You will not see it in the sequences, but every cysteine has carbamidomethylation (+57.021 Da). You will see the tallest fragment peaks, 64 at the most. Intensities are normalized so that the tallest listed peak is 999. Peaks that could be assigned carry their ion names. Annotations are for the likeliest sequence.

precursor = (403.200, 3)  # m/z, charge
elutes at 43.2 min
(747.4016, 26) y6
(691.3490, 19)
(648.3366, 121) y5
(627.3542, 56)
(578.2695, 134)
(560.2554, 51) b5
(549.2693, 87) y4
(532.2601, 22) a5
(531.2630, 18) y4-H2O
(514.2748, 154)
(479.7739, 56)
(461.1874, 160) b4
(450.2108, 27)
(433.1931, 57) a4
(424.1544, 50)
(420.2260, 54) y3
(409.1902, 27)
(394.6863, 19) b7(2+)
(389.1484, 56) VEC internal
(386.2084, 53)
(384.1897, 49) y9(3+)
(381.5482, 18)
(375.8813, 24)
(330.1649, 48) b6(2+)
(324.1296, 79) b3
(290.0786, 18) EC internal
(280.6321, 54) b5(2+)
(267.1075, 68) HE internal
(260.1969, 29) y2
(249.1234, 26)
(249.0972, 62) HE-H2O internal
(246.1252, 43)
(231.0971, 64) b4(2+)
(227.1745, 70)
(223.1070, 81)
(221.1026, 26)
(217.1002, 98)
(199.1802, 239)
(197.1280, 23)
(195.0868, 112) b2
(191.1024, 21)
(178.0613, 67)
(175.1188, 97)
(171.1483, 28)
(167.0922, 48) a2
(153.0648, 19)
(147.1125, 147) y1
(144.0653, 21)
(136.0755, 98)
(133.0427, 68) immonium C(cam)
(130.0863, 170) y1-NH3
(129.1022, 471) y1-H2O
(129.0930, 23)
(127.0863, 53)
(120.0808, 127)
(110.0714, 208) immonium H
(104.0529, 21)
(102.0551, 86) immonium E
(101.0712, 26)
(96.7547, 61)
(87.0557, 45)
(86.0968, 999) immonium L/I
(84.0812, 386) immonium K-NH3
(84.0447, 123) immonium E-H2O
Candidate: GHEHVVECIK
Chance of being right: 0.99
Alternatives: n/a
PTMs: only the fixed ones
Elemental formula: C51H82N16O16S
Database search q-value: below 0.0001
Neutral mass: 1206.578 Da
Residues whose order the peaks leave open: none

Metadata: In terms of species, the sample is from Trichoplax sp. H2. FASP digestion of pooled Trichoplax (10 or 30 animals), 0.8-3 ug peptide, nanoLC 75 cm C18 column with 460 min gradient, Q Exactive Plus. Experimental condition: material: whole animals. Protease used: trypsin. For these spectra the fragmentation method was HCD.